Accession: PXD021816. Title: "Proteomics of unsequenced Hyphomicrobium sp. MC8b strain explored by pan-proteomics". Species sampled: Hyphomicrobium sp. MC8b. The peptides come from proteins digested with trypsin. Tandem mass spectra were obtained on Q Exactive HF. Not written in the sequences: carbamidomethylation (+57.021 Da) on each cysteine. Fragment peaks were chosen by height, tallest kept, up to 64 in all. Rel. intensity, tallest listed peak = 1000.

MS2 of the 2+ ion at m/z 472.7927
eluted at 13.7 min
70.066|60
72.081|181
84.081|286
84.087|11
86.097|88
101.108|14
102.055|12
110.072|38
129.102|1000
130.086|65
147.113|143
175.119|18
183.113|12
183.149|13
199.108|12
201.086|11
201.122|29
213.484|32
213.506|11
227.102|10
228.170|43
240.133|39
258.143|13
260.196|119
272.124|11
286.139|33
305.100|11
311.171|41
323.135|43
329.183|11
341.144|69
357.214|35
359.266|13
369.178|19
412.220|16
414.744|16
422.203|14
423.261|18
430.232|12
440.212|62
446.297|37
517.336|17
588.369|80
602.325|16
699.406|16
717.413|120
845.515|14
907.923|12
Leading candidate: VKEAASVLK
Match confidence: 99%
PTMs: none | Theoretical neutral mass: 943.5702 Da | Precursor error: +0.7 ppm | Protein match: Alanine--tRNA ligase (alaS, A0A1I7N360) | Residues the ladder does not order: none
What each peak is: 147.113 y1 | 260.196 y2 | 359.266 y3 | 446.297 y4 | 517.336 y5 | 588.369 y6 | 717.413 y7 | 845.515 y8 | 423.261 y8++ | 228.170 b2 | 357.214 b3 | 129.102 y1-H2O | 130.086 y1-NH3 | 699.406 y7-H2O | 414.744 y8-NH3++ | 240.133 int ASV-H2O | 258.143 int ASV | 272.124 int EAA | 311.171 int KEA-H2O | 329.183 int KEA | 72.081 imm V | 84.081 imm K-NH3 | 86.097 imm L/I | 101.108 imm K | 102.055 imm E